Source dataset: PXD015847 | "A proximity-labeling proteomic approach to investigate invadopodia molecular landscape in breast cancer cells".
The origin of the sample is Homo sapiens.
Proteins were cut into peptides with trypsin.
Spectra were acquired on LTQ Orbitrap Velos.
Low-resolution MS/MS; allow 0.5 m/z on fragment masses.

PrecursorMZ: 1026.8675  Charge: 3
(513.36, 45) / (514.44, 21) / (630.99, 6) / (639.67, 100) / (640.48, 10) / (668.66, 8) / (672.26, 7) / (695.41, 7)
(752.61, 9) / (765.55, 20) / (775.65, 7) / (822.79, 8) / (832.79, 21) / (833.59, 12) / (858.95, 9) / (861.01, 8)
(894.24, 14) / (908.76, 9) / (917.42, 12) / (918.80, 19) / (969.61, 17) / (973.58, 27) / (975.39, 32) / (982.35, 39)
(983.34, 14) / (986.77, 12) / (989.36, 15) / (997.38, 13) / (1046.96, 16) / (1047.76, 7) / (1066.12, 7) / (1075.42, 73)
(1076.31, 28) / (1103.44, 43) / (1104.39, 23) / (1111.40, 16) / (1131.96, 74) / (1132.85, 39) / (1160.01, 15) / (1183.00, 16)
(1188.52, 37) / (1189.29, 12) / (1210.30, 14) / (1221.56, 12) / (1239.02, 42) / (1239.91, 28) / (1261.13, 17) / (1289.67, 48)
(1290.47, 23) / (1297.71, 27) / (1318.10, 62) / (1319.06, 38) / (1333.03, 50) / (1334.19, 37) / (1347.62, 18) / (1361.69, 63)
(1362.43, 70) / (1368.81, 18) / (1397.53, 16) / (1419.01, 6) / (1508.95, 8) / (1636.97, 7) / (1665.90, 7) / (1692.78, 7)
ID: DGNASGTTLLEALD[Carbamidomethyl]C[Carbamidomethyl]ILPPTRPTDKPLR
Conf.: 0.80
Observed mass: 3077.581 Da
Peak annotations: 513.36: y(4), 982.35: y(8), 639.67: y(11)^2, 752.61: y(13)^2, 832.79: y(14)^2, 918.80: y(15)^2, 975.39: y(16)^2, 1075.42: y(18)^2, 1131.96: y(19)^2, 1188.52: y(20)^2, 1239.02: y(21)^2, 1289.67: y(22)^2, 1318.10: y(23)^2, 1361.69: y(24)^2, 1347.62: b(25)^2, 1066.12: y(18)-18^2, 514.44: y(4) isotope, 983.34: y(8) isotope